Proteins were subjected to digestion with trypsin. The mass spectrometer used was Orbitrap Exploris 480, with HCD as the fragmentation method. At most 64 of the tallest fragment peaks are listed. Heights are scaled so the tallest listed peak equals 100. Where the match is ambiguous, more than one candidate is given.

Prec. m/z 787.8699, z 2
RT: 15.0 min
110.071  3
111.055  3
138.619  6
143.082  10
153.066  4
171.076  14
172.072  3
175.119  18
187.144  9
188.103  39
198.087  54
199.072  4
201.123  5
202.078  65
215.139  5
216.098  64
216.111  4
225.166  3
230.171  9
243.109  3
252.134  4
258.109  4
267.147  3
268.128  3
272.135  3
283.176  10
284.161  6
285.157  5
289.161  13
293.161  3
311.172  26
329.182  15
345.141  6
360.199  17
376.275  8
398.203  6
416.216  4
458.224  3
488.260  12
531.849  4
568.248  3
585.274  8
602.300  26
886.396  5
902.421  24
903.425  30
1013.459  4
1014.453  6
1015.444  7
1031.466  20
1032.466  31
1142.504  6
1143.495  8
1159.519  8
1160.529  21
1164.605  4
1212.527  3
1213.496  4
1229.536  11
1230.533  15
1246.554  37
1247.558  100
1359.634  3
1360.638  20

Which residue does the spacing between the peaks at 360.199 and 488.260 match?
Here the gap is 128.061, a match for glutamine (Q) with its residue mass of 128.059.

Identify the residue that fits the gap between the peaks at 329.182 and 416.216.
With a residue mass of 87.032, serine (S) matches the gap of 87.034.

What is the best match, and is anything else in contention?
NTISQENWNQANR - firm, 99%

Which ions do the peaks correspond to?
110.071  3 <none>
111.055  3 <none>
138.619  6 <none>
143.082  10 <none>
153.066  4 <none>
171.076  14 <none>
172.072  3 <none>
175.119  18 <y1>
187.144  9 <int(TI-CO)>
188.103  39 <a2>
198.087  54 <b2-H2O>
199.072  4 <b2-NH3>
201.123  5 <int(IS)>
202.078  65 <none>
215.139  5 <int(TI)>
216.098  64 <b2>
216.111  4 <none>
225.166  3 <none>
230.171  9 <none>
243.109  3 <int(NQ)>
252.134  4 <none>
258.109  4 <int(QE)>
267.147  3 <none>
268.128  3 <none>
272.135  3 <y2-NH3>
283.176  10 <none>
284.161  6 <none>
285.157  5 <none>
289.161  13 <y2>
293.161  3 <none>
311.172  26 <b3-H2O>
329.182  15 <b3>
345.141  6 <int(SQE)>
360.199  17 <y3>
376.275  8 <none>
398.203  6 <b4-H2O>
416.216  4 <b4>
458.224  3 <int(ISQE)>
488.260  12 <y4>
531.849  4 <none>
568.248  3 <none>
585.274  8 <y5-NH3>
602.300  26 <y5>
886.396  5 <none>
902.421  24 <y7>
903.425  30 <none>
1013.459  4 <y8-H2O>
1014.453  6 <none>
1015.444  7 <none>
1031.466  20 <y8>
1032.466  31 <none>
1142.504  6 <y9-NH3>
1143.495  8 <none>
1159.519  8 <y9>
1160.529  21 <none>
1164.605  4 <none>
1212.527  3 <none>
1213.496  4 <none>
1229.536  11 <y10-NH3>
1230.533  15 <y10-NH3 iso1>
1246.554  37 <y10>
1247.558  100 <none>
1359.634  3 <y11>
1360.638  20 <none>

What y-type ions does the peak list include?
y1, y2, y3, y4, y5, y7, y8, y9, y10 and y11.

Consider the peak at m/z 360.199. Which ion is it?
The peak at m/z 360.199 belongs to y3, i.e. the last 3 residues (ANR), charge 1+.

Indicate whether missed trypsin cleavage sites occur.
There are none.